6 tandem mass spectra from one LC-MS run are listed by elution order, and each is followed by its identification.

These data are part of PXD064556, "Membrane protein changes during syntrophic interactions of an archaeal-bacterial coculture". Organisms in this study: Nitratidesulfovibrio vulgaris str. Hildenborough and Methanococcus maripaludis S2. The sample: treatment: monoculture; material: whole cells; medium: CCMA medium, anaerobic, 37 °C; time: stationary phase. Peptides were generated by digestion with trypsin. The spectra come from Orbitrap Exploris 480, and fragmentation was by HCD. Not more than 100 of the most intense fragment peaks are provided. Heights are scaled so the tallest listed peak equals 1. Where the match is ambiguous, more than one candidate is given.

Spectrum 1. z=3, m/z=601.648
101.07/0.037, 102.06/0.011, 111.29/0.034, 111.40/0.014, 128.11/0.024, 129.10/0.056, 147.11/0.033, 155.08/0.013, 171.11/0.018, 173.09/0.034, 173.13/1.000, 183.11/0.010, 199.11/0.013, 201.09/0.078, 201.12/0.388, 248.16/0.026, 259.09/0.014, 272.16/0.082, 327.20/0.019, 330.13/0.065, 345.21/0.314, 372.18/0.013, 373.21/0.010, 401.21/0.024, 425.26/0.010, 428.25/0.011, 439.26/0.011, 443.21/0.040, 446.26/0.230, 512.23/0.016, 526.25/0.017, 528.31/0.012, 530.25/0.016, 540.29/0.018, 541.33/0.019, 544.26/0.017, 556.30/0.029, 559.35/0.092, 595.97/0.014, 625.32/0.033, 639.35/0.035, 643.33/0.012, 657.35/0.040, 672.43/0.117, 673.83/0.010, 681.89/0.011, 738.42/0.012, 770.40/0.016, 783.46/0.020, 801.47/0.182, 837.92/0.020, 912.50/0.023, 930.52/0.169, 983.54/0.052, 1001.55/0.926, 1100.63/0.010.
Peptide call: KSQLKDFGEMVDHLR (highly likely)
PTMs: none
Molecular formula: C78H127N23O24S
Calculated mass: 1801.9145 Da
From protein: Intermediate filament protein:ATP/GTP-binding site motif A (P-loop):AAA ATPase (MMP0676, Q6LZF3)
Residues: 282-296
Residues whose order the peaks leave open: S2-L4, K5-E9, H13-R15
Identified fragments: 101.07 imm. Q | 102.06 imm. E | 199.11 b(2)-NH3 | 425.26 y(3) | 439.26 b(4)-H2O | 540.29 y(4) | 595.97 precursor-NH3^3 | 639.35 y(5) | 673.83 y(11)^2 | 770.40 y(6) | 837.92 y(14)^2
Probable second peptide in the scan: TVAEELLTPTK, 2+, precursor 601.34. Ions: 147.11 y(1) | 201.12 b(2) | 248.16 y(2) | 272.16 b(3) | 345.21 y(3) | 401.21 b(4) | 446.26 y(4) | 530.25 b(5) | 559.35 y(5) | 643.33 b(6) | 672.43 y(6) | 801.47 y(7) | 930.52 y(8) | 1001.55 y(9)

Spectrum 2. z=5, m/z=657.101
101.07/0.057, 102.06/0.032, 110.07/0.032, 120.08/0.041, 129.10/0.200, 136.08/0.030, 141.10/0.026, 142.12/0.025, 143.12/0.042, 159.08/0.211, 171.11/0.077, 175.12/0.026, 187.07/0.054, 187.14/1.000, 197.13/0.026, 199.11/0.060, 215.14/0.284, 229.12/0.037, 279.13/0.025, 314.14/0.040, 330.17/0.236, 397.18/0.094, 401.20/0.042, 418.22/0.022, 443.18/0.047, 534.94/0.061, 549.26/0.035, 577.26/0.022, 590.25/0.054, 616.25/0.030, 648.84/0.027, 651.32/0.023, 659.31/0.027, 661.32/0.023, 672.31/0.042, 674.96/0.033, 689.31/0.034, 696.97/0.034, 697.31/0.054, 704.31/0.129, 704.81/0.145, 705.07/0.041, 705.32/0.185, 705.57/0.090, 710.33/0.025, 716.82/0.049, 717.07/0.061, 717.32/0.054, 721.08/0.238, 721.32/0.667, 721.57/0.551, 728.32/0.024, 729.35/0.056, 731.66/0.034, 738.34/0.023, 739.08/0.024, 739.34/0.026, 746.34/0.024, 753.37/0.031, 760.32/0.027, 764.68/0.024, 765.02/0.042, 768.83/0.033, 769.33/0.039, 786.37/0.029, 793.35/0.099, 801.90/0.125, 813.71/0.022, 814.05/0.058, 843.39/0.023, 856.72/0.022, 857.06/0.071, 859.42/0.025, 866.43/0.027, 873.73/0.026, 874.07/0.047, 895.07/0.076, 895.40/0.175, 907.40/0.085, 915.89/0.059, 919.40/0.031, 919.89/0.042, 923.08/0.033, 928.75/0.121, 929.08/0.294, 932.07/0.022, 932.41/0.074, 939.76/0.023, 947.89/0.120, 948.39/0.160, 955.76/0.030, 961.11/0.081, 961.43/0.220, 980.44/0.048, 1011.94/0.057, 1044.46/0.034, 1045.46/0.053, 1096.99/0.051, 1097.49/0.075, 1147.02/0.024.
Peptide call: TLDAPTDEFVGLKGGEDEPHEHNPM[Oxidation]MGWR (highly likely) or TLDAPTDEFVGLKGGEDEPHEHNPMM[Oxidation]GWR (less likely)
PTMs: oxidation on M25
Molecular formula: C141H209N39O48S2
Calculated mass: 3280.4554 Da
From protein: Phosphoenolpyruvate synthase (ppsA, Q6LY97)
Residues: 539-567
Residues whose order the peaks leave open: T1-L2, G11-L12, G14-D17, P19-E21, P24-M25, G27-W28
Identified fragments for the leading candidate: 102.06 imm. E | 110.07 imm. H | 120.08 imm. F | 175.12 y(1) | 187.14 a(2) | 197.13 b(2)-H2O | 215.14 b(2) | 314.14 internal-PTD | 330.17 b(3) | 397.18 y(6)^2 | 401.20 b(4) | 418.22 y(3) | 443.18 internal-PTDE | 549.26 y(4) | 590.25 internal-PTDEF | 672.31 y(11)-CH4SO^2 | 674.96 y(17)^3 | 689.31 internal-PTDEFV | 704.31 y(11)^2 | 704.81 y(11)^2 isotope | 729.35 y(6)-CH4SO | 731.66 y(19)^3 | 760.32 y(12)-NH3^2 | 764.68 y(20)^3 | 765.02 y(20)^3 isotope | 768.83 y(12)^2 | 769.33 y(12)^2 isotope | 793.35 y(6) | 813.71 y(21)^3 | 814.05 y(21)^3 isotope | 843.39 b(8) | 856.72 y(22)^3 | 895.07 y(23)^3 | 895.40 y(23)^3 isotope | 907.40 y(7) | 915.89 y(16)-CH4SO^2 | 928.75 y(24)^3 | 929.08 y(24)^3 isotope | 947.89 y(16)^2 | 948.39 y(16)^2 isotope | 961.11 y(25)^3 | 1011.94 y(17)^2 | 1044.46 y(8) | 1096.99 y(19)^2 | 1097.49 y(19)^2 isotope

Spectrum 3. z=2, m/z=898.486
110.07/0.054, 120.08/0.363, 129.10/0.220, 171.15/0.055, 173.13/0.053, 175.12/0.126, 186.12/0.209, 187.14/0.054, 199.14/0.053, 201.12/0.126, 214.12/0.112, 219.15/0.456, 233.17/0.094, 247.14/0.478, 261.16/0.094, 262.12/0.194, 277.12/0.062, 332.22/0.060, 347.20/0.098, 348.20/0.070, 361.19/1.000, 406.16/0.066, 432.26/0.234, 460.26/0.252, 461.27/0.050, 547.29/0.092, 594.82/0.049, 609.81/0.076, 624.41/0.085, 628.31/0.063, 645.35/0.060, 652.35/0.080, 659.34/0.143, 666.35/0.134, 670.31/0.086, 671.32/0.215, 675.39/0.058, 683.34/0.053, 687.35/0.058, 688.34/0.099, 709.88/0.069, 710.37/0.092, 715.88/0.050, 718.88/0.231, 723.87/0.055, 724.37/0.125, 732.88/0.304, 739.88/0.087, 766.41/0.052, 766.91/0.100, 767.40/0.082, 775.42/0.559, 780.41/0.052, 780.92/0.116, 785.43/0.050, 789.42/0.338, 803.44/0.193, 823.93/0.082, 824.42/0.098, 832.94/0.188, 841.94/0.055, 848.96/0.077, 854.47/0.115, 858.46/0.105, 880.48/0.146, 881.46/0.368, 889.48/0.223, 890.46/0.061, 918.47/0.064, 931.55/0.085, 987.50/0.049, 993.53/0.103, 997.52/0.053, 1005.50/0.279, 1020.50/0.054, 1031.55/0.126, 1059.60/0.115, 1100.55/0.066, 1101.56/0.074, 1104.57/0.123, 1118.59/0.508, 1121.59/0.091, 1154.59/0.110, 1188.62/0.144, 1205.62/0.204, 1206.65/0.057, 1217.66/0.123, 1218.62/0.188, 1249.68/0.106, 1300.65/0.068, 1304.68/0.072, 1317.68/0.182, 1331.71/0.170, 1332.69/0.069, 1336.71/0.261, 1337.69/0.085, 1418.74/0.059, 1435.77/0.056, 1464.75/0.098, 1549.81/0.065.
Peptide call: VFNVSKQKQEEFLSL (almost certain)
PTMs: none
Molecular formula: C82H130N20O25
Calculated mass: 1794.9516 Da
From protein: Large ribosomal subunit protein eL32 (rpl32e, Q6LXD6)
Residues: 121-135
Residues whose order the peaks leave open: none
Identified fragments: 120.08 imm. F | 186.12 internal-NV-CO | 201.12 y(2)-H2O | 214.12 internal-NV | 219.15 a(2) | 233.17 internal-FL-CO | 247.14 b(2) | 261.16 internal-FL | 262.12 internal-FN | 277.12 internal-EF | 332.22 y(3) | 361.19 b(3) | 406.16 internal-EEF | 432.26 a(4) | 460.26 b(4) | 461.27 y(4)-H2O | 547.29 b(5) | 594.82 b(10)^2 | 659.34 b(11)^2 | 675.39 b(6) | 709.88 y(12)-NH3^2 | 723.87 b(12)-H2O^2 | 724.37 b(12)-NH3^2 | 732.88 b(12)^2 | 766.41 y(13)-H2O^2 | 766.91 y(13)-NH3^2 | 775.42 y(13)^2 | 780.41 b(13)-H2O^2 | 780.92 b(13)-NH3^2 | 785.43 b(7)-H2O | 789.42 b(13)^2 | 803.44 b(7) | 823.93 b(14)-H2O^2 | 824.42 b(14)-NH3^2 | 832.94 b(14)^2 | 848.96 y(14)^2 | 889.48 precursor-H2O^2 | 931.55 b(8) | 993.53 y(8) | 1059.60 b(9) | 1104.57 y(9)-NH3 | 1121.59 y(9) | 1188.62 b(10) | 1249.68 y(10) | 1300.65 b(11)-NH3 | 1317.68 b(11) | 1336.71 y(11) | 1418.74 y(12)-NH3 | 1435.77 y(12) | 1464.75 b(12) | 1549.81 y(13)

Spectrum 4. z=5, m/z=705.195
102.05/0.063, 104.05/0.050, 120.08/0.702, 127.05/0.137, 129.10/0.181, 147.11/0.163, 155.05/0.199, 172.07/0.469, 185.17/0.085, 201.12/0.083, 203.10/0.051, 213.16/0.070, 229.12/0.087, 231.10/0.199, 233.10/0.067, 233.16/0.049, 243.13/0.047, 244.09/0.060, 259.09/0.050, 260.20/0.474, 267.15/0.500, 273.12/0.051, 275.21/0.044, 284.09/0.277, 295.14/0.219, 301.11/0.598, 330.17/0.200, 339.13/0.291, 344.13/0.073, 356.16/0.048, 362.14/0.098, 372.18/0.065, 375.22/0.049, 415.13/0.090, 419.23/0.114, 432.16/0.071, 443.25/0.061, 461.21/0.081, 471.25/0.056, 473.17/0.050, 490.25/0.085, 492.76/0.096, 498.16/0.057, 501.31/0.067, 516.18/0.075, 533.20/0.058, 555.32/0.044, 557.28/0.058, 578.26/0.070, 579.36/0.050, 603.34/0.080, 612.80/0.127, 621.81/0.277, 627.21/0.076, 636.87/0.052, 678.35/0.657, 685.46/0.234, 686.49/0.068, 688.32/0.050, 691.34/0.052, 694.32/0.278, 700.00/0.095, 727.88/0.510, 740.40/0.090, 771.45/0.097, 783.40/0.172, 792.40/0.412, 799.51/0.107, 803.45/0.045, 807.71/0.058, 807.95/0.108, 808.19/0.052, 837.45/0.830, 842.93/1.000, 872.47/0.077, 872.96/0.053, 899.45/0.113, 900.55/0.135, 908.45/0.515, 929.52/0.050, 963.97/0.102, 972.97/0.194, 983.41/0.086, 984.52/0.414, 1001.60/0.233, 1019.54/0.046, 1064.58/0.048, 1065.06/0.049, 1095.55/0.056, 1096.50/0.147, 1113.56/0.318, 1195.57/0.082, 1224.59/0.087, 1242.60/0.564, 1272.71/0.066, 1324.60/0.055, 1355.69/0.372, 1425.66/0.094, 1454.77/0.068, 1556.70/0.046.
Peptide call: FFLDTANVEKIKEFNALGLVDGVTTNPSLIKK (highly likely)
PTMs: none
Molecular formula: C162H261N39O48
Calculated mass: 3520.9181 Da
From protein: Probable transaldolase (tal, Q6LXP1)
Residues: 3-34
Residues whose order the peaks leave open: L3-V8, E9-L17, L19-V20, D21-V23, P27-I30
Identified fragments: 102.05 imm. E | 120.08 imm. F | 129.10 y(1)-H2O | 147.11 y(1) | 267.15 a(2) | 275.21 y(2) | 295.14 b(2) | 501.31 y(9)^2 | 636.87 y(12)^2 | 685.46 y(6) | 771.45 y(15)^2 | 799.51 y(7) | 900.55 y(8) | 908.45 b(8) | 1001.60 y(9) | 1019.54 b(18)^2 | 1272.71 y(12)
Probable second peptide in the scan: GNEMTEVIEEFPHLDDIK, 3+, precursor 706.00. Ions: 172.07 b(2) | 260.20 y(2) | 301.11 b(3) | 375.22 y(3) | 432.16 b(4) | 490.25 y(4) | 533.20 b(5) | 603.34 y(5) | 740.40 y(6) | 837.45 y(7) | 984.52 y(8) | 1113.56 y(9) | 1242.60 y(10) | 1355.69 y(11)

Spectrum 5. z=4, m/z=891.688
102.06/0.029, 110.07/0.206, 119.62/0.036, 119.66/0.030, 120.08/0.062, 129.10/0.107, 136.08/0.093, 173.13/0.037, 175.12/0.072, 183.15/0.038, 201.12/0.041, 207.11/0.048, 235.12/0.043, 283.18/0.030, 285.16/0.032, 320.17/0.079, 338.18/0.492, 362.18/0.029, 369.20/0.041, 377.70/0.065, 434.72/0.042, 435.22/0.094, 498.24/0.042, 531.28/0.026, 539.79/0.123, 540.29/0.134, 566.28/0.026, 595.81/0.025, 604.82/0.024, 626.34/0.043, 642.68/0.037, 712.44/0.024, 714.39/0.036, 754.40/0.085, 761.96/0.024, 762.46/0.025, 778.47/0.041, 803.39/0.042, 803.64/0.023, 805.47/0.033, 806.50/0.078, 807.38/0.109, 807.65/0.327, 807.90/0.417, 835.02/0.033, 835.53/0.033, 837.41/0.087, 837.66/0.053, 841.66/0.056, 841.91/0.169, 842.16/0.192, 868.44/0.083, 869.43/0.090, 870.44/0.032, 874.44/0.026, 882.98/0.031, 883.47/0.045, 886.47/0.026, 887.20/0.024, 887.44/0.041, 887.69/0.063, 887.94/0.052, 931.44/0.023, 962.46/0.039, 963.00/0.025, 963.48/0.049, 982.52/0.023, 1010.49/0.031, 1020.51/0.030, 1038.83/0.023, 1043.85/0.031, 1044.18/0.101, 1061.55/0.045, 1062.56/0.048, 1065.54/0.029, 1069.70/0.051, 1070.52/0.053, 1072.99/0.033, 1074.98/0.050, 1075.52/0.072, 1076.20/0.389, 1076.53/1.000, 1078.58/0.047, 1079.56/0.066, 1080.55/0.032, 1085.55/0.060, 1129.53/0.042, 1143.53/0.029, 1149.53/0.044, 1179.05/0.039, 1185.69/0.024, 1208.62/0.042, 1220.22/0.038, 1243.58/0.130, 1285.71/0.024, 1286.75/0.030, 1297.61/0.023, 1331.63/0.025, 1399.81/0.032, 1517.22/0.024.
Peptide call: TVHPPLEEMDFVEDYARDLVEPLNGAKEGHR (almost certain)
PTMs: none
Molecular formula: C156H239N43O51S
Calculated mass: 3562.7151 Da
From protein: Methyl-coenzyme M reductase subunit gamma (mcrG, Q6LWZ6)
Residues: 54-84
Residues whose order the peaks leave open: T1-V2, P5-D10, F11-E13, Y15-D18, P22-L23, G25-A26, G29-H30
Identified fragments: 102.06 imm. E | 110.07 imm. H | 120.08 imm. F | 136.08 imm. Y | 173.13 a(2) | 175.12 y(1) | 201.12 b(2) | 285.16 internal-LNG | 320.17 b(3)-H2O | 338.18 b(3) | 369.20 y(3) | 377.70 y(7)^2 | 434.72 y(8)^2 | 498.24 y(4) | 531.28 y(10)-NH3^2 | 539.79 y(10)^2 | 566.28 internal-PPLEE | 595.81 y(11)-NH3^2 | 626.34 y(5) | 754.40 y(7) | 841.66 y(29)^4 | 841.91 y(29)^4 isotope | 842.16 y(29)^4 2nd isotope | 868.44 y(8) | 887.20 precursor-H2O^4 | 887.44 precursor-NH3^4 | 887.69 precursor-NH3^4 isotope | 887.94 precursor-NH3^4 2nd isotope | 963.00 y(17)^2 | 1020.51 y(18)^2 | 1043.85 y(27)^3 | 1061.55 y(10)-NH3 | 1072.99 b(18)^2 | 1076.20 y(28)^3 | 1076.53 y(19)-NH3^2 | 1078.58 y(10) | 1129.53 b(19)^2 | 1149.53 b(10) | 1179.05 b(20)^2 | 1243.58 b(21)^2

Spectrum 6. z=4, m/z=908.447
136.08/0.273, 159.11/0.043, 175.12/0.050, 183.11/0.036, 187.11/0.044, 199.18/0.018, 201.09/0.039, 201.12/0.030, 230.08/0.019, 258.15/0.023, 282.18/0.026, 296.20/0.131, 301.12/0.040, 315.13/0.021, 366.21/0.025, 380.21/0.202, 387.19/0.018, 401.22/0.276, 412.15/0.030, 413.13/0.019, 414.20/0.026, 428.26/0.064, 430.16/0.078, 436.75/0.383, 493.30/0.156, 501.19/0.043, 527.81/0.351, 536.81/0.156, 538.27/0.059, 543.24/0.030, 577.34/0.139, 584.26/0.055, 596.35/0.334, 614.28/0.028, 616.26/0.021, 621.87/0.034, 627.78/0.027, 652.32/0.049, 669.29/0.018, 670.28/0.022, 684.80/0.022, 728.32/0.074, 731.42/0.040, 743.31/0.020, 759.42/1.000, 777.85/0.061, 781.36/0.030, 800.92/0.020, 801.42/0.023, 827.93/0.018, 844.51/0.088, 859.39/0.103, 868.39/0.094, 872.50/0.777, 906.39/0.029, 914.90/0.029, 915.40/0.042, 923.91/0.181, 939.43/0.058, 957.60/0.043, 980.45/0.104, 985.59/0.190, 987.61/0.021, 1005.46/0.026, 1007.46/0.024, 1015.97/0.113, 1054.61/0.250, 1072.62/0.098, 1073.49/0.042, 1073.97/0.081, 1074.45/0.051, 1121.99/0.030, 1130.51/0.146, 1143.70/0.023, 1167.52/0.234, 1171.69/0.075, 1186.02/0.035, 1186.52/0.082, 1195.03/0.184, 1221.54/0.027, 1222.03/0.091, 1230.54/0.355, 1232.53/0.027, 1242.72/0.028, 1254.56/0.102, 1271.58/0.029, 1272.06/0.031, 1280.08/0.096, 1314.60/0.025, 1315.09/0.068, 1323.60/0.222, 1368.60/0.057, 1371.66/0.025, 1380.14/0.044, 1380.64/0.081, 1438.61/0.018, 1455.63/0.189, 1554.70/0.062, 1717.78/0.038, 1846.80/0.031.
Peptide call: RVTAPAYLISVAENDAIEYVSNSPMASENHPER (almost certain)
PTMs: none
Molecular formula: C156H244N44O54S
Calculated mass: 3629.7420 Da
From protein: Small ribosomal subunit protein uS4 (rps4, Q6LXN0)
Residues: 137-169
Residues whose order the peaks leave open: R1-A4, P5-A6, P24-M25, P31-E32
Identified fragments: 136.08 imm. Y | 159.11 internal-SV-CO | 175.12 y(1) | 183.11 internal-VT-H2O | 187.11 internal-SV | 201.09 internal-AE | 201.12 internal-VT | 230.08 internal-ND | 258.15 internal-SVA | 301.12 internal-NDA | 315.13 internal-AEN | 380.21 b(7)^2 | 387.19 internal-SVAE | 401.22 y(3) | 414.20 internal-VAEN | 428.26 b(4) | 430.16 internal-AEND | 436.75 b(8)^2 | 493.30 b(9)^2 | 527.81 b(10)-H2O^2 | 536.81 b(10)^2 | 538.27 y(4) | 577.34 b(11)-H2O^2 | 584.26 y(10)^2 | 596.35 b(6) | 621.87 b(12)^2 | 627.78 y(11)^2 | 652.32 y(5) | 684.80 y(12)^2 | 728.32 y(13)^2 | 731.42 a(7) | 759.42 b(7) | 777.85 y(14)^2 | 781.36 y(6) | 800.92 b(15)^2 | 801.42 b(15)^2 isotope | 827.93 b(16)-NH3^2 | 844.51 a(8) | 859.39 y(15)^2 | 868.39 y(7) | 872.50 b(8) | 914.90 y(16)-H2O^2 | 915.40 y(16)-NH3^2 | 923.91 y(16)^2 | 939.43 y(8) | 957.60 a(9) | 980.45 y(17)^2 | 985.59 b(9) | 1007.46 y(18)-NH3^2 | 1015.97 y(18)^2 | 1054.61 b(10)-H2O | 1072.62 b(10) | 1073.49 y(19)^2 | 1121.99 y(20)-NH3^2 | 1130.51 y(20)^2 | 1167.52 y(10) | 1171.69 b(11) | 1186.02 y(21)-H2O^2 | 1186.52 y(21)-NH3^2 | 1195.03 y(21)^2 | 1221.54 y(22)-H2O^2 | 1222.03 y(22)-NH3^2 | 1230.54 y(22)^2 | 1242.72 b(12) | 1254.56 y(11) | 1271.58 y(23)-NH3^2 | 1280.08 y(23)^2 | 1314.60 y(24)-H2O^2 | 1315.09 y(24)-NH3^2 | 1323.60 y(24)^2 | 1368.60 y(12) | 1380.14 y(25)^2 | 1380.64 y(25)^2 isotope | 1438.61 y(13)-NH3 | 1455.63 y(13) | 1554.70 y(14) | 1717.78 y(15) | 1846.80 y(16)